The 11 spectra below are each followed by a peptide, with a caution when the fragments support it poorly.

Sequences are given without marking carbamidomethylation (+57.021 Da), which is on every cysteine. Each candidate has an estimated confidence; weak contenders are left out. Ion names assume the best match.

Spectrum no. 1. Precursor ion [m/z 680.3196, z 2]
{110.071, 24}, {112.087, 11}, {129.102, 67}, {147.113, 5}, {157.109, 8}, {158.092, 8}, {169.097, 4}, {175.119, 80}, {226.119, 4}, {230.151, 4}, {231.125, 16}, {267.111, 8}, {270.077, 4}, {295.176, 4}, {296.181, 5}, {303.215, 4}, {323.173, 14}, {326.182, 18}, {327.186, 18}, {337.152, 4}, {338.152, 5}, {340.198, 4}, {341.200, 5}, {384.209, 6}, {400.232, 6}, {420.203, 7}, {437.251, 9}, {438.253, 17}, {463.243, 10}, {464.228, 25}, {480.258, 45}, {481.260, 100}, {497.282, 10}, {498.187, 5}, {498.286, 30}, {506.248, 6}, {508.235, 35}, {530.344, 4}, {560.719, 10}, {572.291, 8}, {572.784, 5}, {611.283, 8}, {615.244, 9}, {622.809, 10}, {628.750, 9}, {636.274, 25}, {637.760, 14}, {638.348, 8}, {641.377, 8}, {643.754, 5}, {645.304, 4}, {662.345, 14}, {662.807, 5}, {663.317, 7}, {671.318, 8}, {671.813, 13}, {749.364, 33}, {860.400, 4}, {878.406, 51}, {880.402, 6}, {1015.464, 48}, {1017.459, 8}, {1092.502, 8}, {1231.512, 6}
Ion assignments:
y1	175.12
y3	420.20
y5	636.27
y6	749.36
y7	878.41
y8	1015.46
y8++	508.24
y9++	572.29
y10++	622.81
b5	611.28
y1-H2O	157.11
y1-NH3	158.09
y7-H2O	860.40
b4-H2O	464.23
prec-H2O++	671.32
prec-NH3++	671.81
immonium H	110.07
immonium R-NH3	112.09
Putative peptide: N(+0.98)TKHEISEMNR - 98%
Explained intensity: 42%
Measured neutral mass: 1358.625 Da
Stretches of unproven order: S7-E8, M9-N10

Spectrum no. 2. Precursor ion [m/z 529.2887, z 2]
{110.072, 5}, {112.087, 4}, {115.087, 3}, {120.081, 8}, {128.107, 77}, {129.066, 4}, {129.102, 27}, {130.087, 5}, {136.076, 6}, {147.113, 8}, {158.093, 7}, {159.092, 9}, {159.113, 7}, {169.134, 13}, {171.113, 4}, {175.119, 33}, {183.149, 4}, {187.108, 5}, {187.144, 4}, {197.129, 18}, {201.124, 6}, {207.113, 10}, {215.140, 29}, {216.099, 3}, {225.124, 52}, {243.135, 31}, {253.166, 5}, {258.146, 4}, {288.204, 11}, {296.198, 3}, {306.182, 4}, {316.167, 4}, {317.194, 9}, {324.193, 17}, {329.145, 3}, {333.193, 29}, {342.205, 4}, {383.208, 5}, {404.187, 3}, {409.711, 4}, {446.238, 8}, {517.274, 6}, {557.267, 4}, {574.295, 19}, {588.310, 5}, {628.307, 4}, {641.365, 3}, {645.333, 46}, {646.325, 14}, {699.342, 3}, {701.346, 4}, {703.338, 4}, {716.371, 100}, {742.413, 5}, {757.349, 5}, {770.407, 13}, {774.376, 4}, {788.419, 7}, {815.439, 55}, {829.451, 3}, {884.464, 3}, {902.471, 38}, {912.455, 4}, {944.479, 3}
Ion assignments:
y1	175.12
y3	317.19
y4	446.24
y5	574.30
y6	645.33
y7	716.37
y8	815.44
y9	902.47
b2	243.14
b3	342.21
y1-NH3	158.09
y5-NH3	557.27
y6-NH3	628.31
y7-NH3	699.34
y9-H2O	884.46
b2-H2O	225.12
b3-H2O	324.19
a1	128.11
a2	215.14
int SV-CO	159.11
int VA	171.11
int SV	187.11
int SVA	258.15
int AQE	329.15
immonium R-NH3	112.09
Putative peptide: (+42.01)-LSVAAQEAAR - 85%
Explained intensity: 67%
Measured neutral mass: 1056.563 Da
Stretches of unproven order: none

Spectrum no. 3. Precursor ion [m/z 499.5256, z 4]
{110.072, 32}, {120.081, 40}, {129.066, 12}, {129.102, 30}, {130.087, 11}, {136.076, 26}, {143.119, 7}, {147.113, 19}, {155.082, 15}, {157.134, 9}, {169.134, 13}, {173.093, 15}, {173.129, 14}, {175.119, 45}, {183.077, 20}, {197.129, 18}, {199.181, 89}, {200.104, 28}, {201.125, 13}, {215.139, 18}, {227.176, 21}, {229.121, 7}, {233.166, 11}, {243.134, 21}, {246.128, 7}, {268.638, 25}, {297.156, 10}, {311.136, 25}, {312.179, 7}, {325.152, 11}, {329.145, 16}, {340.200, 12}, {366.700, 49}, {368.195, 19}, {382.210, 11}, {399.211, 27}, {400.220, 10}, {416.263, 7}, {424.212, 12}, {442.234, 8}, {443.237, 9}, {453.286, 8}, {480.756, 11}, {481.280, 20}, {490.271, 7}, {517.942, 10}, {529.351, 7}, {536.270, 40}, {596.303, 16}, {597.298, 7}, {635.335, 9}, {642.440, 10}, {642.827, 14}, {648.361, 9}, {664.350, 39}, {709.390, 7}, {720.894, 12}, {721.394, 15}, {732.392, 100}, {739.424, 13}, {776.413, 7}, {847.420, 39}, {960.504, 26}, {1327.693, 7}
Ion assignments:
y1	175.12
y2	312.18
y3	399.21
y4	536.27
y4++	268.64
y5	635.34
y6	732.39
y6++	366.70
y7	847.42
y7++	424.21
y8	960.50
y8++	480.76
y13	1327.69
y13++	664.35
y13+++	443.24
y14++	720.89
b2	227.18
y15-NH3++	776.41
a2	199.18
int AT(-18.01)	155.08
int PV-CO	169.13
int PV	197.13
int AQ	200.10
int ID-CO	201.13
int LE-CO	215.14
int ID	229.12
int LE	243.13
int T(-18.01)GGV	297.16
int EAQ-H2O	311.14
int EAQ	329.15
int LEAQ	442.23
immonium H	110.07
y14++ M+1	721.39
Putative peptide: LLEAQIAT(-18.01)GGVIDPVHSHR - 85%
Explained intensity: 66%
Measured neutral mass: 1994.073 Da
Stretches of unproven order: E3-Q5, A7-V11

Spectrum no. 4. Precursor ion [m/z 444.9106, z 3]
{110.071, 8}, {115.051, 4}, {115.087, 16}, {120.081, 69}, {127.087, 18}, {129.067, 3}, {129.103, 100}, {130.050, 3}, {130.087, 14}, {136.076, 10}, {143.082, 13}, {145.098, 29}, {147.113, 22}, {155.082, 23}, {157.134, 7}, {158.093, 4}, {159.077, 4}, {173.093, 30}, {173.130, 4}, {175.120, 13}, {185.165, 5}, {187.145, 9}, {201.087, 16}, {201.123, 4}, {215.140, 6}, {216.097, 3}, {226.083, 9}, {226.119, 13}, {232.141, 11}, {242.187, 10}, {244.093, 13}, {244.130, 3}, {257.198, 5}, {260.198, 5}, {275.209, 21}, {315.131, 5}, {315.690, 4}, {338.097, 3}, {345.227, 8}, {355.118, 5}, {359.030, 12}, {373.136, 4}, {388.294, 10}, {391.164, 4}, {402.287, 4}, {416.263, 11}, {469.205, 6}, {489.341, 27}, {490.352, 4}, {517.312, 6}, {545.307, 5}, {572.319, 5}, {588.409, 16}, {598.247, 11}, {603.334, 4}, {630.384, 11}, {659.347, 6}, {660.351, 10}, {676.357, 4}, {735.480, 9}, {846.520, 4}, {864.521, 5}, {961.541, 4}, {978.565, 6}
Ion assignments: nothing assigned
Putative peptide: unidentified
Measured neutral mass: 1331.710 Da

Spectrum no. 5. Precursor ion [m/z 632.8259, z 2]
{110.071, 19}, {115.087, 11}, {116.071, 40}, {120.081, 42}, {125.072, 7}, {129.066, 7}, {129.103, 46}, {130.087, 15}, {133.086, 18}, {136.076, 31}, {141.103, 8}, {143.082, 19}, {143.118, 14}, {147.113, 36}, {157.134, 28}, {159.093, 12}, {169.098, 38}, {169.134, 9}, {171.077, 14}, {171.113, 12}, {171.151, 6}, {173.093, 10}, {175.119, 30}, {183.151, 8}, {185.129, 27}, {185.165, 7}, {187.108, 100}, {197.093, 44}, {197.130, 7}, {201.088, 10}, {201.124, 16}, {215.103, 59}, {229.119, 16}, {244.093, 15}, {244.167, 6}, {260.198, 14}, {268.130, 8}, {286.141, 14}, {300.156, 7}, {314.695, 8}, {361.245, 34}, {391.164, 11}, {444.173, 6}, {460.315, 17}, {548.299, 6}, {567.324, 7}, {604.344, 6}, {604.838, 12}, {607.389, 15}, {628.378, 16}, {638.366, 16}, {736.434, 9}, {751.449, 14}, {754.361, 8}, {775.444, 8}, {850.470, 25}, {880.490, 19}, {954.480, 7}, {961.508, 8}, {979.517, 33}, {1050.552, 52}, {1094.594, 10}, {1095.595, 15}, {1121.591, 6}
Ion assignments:
y1	147.11
y2	260.20
y3	361.25
y4	460.32
y5	607.39
y6	736.43
y7	850.47
y8	979.52
y9	1050.55
y10	1121.59
b2	215.10
b3	286.14
y1-H2O	129.10
y1-NH3	130.09
y8-H2O	961.51
b2-H2O	197.09
b3-H2O	268.13
a1	116.07
a2	187.11
int AA-CO	115.09
int AA	143.08
int AE-CO	173.09
int AE	201.09
int VT	201.12
int EN	244.09
int NEF	391.16
int AENE	444.17
immonium F	120.08
Putative peptide: (+42.01)-TAAENEFVTLK - 85%
Explained intensity: 60%
Measured neutral mass: 1263.637 Da
Stretches of unproven order: none

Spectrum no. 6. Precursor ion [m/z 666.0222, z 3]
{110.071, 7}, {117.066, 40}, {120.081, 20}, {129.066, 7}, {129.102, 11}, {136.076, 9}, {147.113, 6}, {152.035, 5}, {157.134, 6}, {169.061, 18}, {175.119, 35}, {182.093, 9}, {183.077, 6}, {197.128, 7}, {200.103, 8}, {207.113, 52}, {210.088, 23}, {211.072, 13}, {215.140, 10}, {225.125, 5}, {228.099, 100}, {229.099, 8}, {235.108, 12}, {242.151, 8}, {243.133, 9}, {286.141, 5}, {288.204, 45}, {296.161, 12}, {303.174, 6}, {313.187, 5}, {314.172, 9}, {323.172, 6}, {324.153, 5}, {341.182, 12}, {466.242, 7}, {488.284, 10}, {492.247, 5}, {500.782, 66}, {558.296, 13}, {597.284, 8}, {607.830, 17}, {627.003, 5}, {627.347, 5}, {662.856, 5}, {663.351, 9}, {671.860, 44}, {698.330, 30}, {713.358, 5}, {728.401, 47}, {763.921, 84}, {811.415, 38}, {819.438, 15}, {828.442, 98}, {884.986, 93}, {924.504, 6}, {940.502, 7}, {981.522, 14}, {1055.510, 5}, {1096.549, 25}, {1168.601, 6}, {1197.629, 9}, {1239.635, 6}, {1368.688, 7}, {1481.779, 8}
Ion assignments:
y1	175.12
y2	288.20
y4	488.28
y9++	500.78
y10++	558.30
y11++	607.83
y12++	671.86
y13++	728.40
y14++	763.92
y15++	828.44
y16++	884.99
b2	228.10
b3	341.18
y11-NH3	1197.63
y12-H2O++	662.86
y12-NH3++	663.35
y15-H2O++	819.44
y17-NH3++	940.50
b2-H2O	210.09
b2-NH3	211.07
b3-H2O	323.17
b3-NH3	324.15
a2	200.10
a3	313.19
int LE-CO	215.14
int LE-H2O	225.13
int QL	242.15
int LE	243.13
int LEA-H2O	296.16
int LEA	314.17
Putative peptide: (+42.01)-GQLEALQVDGGRLEAELR - 35%
Measured neutral mass: 1995.045 Da

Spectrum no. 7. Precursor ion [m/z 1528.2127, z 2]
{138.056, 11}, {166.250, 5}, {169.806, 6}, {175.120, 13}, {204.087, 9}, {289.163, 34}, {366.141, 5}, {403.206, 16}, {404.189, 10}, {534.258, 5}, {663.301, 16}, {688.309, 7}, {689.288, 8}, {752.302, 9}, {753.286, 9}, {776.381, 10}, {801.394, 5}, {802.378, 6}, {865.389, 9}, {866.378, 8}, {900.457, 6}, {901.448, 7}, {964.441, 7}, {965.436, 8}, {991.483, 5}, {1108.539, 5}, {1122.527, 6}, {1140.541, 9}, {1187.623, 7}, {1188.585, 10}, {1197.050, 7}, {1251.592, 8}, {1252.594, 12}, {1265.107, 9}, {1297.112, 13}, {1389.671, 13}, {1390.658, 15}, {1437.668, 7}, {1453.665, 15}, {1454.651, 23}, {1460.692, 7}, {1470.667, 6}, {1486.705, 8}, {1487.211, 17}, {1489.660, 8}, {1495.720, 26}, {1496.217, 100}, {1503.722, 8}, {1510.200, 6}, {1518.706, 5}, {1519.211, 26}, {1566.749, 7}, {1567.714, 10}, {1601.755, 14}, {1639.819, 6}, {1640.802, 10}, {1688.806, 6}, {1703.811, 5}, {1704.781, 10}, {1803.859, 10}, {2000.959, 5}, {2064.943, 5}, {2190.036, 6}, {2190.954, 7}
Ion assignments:
y1	175.12
y2	289.16
y3	404.19
y6	753.29
y7	866.38
y8	965.44
y11	1252.59
y13	1454.65
y14	1567.71
y15	1704.78
y18	2064.94
y21++	1197.05
y23++	1297.11
b5	534.26
b6	663.30
b7	776.38
b9	991.48
b10	1122.53
b14	1601.76
b14++	801.39
b15	1688.81
b20	2190.04
y6-CH4SO	689.29
y7-CH4SO	802.38
y11-CH4SO	1188.59
y13-CH4SO	1390.66
y15-CH4SO	1640.80
y23-CH4SO++	1265.11
b13-H2O	1470.67
prec-CH4SO++	1496.22
prec-H2O++	1519.21
Putative peptide: ALYDAELSQMQTHISDTSVVLSM(+15.99)DN(+0.98)NR - 75%; alternatively ALYDAELSQMQTHISDTSVVLSM(+15.99)DNNR picked at isotope +1 - 10%
A deamidated peptide is hard to tell from a heavier isotope of the unmodified one.
Measured neutral mass: 3054.411 Da

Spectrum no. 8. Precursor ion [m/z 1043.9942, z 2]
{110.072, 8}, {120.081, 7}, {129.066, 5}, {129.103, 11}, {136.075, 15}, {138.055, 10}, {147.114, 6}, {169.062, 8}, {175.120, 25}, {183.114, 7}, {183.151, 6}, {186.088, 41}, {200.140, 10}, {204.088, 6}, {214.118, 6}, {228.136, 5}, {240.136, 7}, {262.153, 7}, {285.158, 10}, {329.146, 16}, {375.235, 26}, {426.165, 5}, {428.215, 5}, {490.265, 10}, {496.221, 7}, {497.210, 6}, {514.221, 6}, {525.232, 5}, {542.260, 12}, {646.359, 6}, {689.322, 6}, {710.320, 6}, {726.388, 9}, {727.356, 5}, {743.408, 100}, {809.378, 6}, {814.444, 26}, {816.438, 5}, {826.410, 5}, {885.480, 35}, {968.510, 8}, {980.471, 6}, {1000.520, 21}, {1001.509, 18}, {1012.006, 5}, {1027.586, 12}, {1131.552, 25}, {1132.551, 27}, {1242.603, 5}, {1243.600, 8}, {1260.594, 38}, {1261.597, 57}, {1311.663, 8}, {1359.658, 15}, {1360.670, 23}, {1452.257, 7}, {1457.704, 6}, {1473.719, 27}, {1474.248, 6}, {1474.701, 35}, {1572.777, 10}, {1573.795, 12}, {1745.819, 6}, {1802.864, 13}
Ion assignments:
y1	175.12
y2	262.15
y3	375.24
y4	490.27
y6	646.36
y7	743.41
y8	814.44
y9	885.48
y10	1000.52
y11	1131.55
y12	1260.59
y13	1359.66
y14	1473.72
y15	1572.78
b2	186.09
b3	285.16
b6	514.22
b9	826.41
y7-NH3	726.39
b2-NH3	169.06
b6-H2O	496.22
b8-NH3	710.32
b9-NH3	809.38
int QV-CO	200.14
int VN	214.12
int QV	228.14
int AAP	240.14
int DVN	329.15
int DVNV	428.22
y11 M+1	1132.55
y12 M+1	1261.60
y13 M+1	1360.67
Putative peptide: GQVGGDVNVEMDAAPGVDLSR picked at isotope +1 - 80%; alternatively GQVGGDVN(+0.98)VEMDAAPGVDLSR - 10%
A deamidated peptide is hard to tell from a heavier isotope of the unmodified one.
Measured neutral mass: 2085.974 Da (M+1 peak)

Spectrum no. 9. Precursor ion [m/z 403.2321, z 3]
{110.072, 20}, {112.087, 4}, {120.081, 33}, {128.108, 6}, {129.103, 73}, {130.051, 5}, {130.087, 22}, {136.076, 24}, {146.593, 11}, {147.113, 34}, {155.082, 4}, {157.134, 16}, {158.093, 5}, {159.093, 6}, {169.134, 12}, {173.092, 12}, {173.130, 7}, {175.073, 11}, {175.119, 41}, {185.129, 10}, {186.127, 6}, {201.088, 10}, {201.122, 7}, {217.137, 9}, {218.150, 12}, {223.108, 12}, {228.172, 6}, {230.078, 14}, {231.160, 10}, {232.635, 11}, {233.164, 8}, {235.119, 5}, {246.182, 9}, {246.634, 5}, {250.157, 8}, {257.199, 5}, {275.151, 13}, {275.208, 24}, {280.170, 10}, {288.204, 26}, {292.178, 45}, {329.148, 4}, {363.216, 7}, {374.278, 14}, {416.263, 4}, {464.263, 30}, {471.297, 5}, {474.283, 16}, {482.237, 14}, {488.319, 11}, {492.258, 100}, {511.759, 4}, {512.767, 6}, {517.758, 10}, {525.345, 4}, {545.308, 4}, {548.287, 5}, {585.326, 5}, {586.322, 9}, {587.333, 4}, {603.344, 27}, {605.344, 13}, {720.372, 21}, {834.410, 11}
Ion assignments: nothing assigned
Putative peptide: unidentified
Measured neutral mass: 1206.674 Da

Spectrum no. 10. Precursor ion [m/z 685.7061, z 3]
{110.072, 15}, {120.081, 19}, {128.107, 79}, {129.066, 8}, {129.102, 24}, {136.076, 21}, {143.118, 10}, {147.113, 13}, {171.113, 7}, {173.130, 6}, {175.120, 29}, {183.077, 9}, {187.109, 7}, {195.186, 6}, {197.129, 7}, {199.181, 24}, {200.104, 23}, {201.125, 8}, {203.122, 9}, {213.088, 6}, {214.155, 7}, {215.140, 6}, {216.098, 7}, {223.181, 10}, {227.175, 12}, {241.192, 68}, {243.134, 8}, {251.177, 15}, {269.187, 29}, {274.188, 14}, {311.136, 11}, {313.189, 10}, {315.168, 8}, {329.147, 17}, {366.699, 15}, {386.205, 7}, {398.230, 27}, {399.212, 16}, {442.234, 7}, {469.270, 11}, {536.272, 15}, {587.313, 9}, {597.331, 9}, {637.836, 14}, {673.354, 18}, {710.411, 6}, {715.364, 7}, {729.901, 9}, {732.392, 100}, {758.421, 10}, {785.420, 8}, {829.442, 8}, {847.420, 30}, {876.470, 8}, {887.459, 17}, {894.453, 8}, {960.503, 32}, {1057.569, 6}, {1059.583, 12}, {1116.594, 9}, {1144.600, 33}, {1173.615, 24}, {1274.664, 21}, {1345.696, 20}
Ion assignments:
y1	175.12
y3	399.21
y4	536.27
y6	732.39
y6++	366.70
y7	847.42
y8	960.50
y10	1116.59
y11	1173.62
y11++	587.31
y12	1274.66
y12++	637.84
y13	1345.70
y13++	673.35
y14++	729.90
y16++	829.44
b2	269.19
b3	398.23
b4	469.27
b5	597.33
b6	710.41
y6-NH3	715.36
y15-NH3++	785.42
b2-H2O	251.18
a1	128.11
a2	241.19
int PV	197.13
int AQ	200.10
int DP	213.09
int LE-CO	215.14
int TGG	216.10
int LE	243.13
int EAQ-H2O	311.14
int AQI	313.19
int TGGV	315.17
int EAQ	329.15
int LEAQ	442.23
immonium H	110.07
Putative peptide: (+42.01)-LLEAQIATGGVIDPVHSHR - 85%
Explained intensity: 71%
Measured neutral mass: 2054.096 Da
Stretches of unproven order: L1-L2, G10-V11, P14-V15, S17-H18

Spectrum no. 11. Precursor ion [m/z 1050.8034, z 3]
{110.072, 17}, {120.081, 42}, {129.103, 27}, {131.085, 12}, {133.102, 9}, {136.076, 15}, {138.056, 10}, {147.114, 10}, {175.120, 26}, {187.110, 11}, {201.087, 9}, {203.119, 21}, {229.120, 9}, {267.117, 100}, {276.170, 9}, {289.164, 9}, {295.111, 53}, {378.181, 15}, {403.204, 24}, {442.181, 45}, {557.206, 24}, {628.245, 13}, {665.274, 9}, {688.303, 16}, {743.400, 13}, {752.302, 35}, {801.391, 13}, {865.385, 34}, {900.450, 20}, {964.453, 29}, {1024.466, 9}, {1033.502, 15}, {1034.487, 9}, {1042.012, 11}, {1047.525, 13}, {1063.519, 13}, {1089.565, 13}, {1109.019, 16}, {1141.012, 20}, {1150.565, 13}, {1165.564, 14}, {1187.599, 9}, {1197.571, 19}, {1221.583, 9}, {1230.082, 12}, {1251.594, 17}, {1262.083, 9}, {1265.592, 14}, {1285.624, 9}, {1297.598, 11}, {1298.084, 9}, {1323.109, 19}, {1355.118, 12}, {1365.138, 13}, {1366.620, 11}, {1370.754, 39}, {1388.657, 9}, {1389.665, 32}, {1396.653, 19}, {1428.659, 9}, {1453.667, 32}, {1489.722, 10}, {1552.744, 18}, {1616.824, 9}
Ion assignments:
y1	175.12
y2	289.16
y3	403.20
y5	665.27
y6	752.30
y7	865.39
y8	964.45
y9	1063.52
y10	1150.57
y11	1251.59
y12	1366.62
y13	1453.67
y14	1552.74
y6-CH4SO	688.30
y7-CH4SO	801.39
y8-CH4SO	900.45
y11-CH4SO	1187.60
y13-CH4SO	1389.67
immonium H	110.07
immonium F	120.08
Putative peptide: MFFDAELSQM(+31.99)QTHVSDTSVVLSM(+15.99)DNNR - 40%
Measured neutral mass: 3149.388 Da

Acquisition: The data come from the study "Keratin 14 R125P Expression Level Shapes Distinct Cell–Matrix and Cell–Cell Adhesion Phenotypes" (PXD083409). The biological material was derived from Homo sapiens. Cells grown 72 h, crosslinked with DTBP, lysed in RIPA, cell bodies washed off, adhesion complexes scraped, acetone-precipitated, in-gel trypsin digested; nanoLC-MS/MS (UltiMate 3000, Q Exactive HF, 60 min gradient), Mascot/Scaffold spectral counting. Sample conditions: material: integrin adhesion complexes from keratinocytes; time: 72 h culture; extract: DTBP-crosslinked integrin adhesion complex isolation, in-gel trypsin digestion. Peptides were generated by digestion with trypsin. MS used: Q Exactive HF.